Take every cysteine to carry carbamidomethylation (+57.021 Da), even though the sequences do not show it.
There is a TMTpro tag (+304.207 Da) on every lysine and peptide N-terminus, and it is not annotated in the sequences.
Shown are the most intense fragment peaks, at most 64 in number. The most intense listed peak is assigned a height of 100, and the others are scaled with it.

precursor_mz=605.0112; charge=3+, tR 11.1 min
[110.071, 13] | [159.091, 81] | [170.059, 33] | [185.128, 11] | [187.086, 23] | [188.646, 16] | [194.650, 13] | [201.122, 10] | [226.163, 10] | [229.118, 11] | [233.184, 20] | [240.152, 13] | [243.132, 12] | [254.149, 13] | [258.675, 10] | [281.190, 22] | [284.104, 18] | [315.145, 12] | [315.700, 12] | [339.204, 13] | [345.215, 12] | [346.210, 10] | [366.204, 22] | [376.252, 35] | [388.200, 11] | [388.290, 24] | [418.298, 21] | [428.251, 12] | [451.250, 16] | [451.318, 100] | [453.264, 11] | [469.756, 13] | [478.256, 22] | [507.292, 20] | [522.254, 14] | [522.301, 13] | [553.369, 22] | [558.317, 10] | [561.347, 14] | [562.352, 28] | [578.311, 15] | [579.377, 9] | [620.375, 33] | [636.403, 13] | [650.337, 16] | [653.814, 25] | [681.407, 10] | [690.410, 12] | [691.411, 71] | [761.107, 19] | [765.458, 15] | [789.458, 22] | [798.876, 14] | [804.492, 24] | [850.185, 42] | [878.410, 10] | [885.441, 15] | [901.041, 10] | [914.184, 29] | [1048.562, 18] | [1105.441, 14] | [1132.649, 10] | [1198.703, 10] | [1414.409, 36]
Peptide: AMLAIEDWQK (confidence 99%)
Modifications: only the fixed ones | Elemental formula: C70[13C]14H135N15[15N]4O22S | Error: +0.9 ppm | Cleavages seen: 8 of 9 | Precursor neutral mass: 1812.012 Da | Residues the ladder does not order: E6-D7
What each peak is:
[110.071, 13] <unknown> | [159.091, 81] <immonium W> | [170.059, 33] <unknown> | [185.128, 11] <unknown> | [187.086, 23] <unknown> | [188.646, 16] <unknown> | [194.650, 13] <unknown> | [201.122, 10] <unknown> | [226.163, 10] <y_1++> | [229.118, 11] <unknown> | [233.184, 20] <unknown> | [240.152, 13] <unknown> | [243.132, 12] <unknown> | [254.149, 13] <unknown> | [258.675, 10] <unknown> | [281.190, 22] <unknown> | [284.104, 18] <unknown> | [315.145, 12] <unknown> | [315.700, 12] <unknown> | [339.204, 13] <unknown> | [345.215, 12] <unknown> | [346.210, 10] <unknown> | [366.204, 22] <unknown> | [376.252, 35] <b_1> | [388.200, 11] <unknown> | [388.290, 24] <unknown> | [418.298, 21] <unknown> | [428.251, 12] <unknown> | [451.250, 16] <unknown> | [451.318, 100] <y_1> | [453.264, 11] <unknown> | [469.756, 13] <unknown> | [478.256, 22] <unknown> | [507.292, 20] <b_2> | [522.254, 14] <unknown> | [522.301, 13] <unknown> | [553.369, 22] <unknown> | [558.317, 10] <unknown> | [561.347, 14] <unknown> | [562.352, 28] <y_2-NH3> | [578.311, 15] <unknown> | [579.377, 9] <y_2> | [620.375, 33] <b_3> | [636.403, 13] <unknown> | [650.337, 16] <unknown> | [653.814, 25] <unknown> | [681.407, 10] <unknown> | [690.410, 12] <unknown> | [691.411, 71] <b_4> | [761.107, 19] <unknown> | [765.458, 15] <y_3> | [789.458, 22] <unknown> | [798.876, 14] <unknown> | [804.492, 24] <b_5> | [850.185, 42] <unknown> | [878.410, 10] <unknown> | [885.441, 15] <unknown> | [901.041, 10] <unknown> | [914.184, 29] <unknown> | [1048.562, 18] <b_7> | [1105.441, 14] <unknown> | [1132.649, 10] <unknown> | [1198.703, 10] <unknown> | [1414.409, 36] <unknown>

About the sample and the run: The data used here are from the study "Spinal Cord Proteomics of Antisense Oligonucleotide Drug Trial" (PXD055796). Sample species: Homo sapiens. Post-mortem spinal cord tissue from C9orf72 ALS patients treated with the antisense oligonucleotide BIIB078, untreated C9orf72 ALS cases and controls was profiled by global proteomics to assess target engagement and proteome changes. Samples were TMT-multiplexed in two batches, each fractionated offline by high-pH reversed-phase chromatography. The sample: run type: fraction series; material: spinal cord tissue; extract: high-pH reversed-phase peptide fraction; fraction: 05. Proteolytic enzyme: trypsin. The fragmentation method was HCD, and the measurements were made on Orbitrap Astral.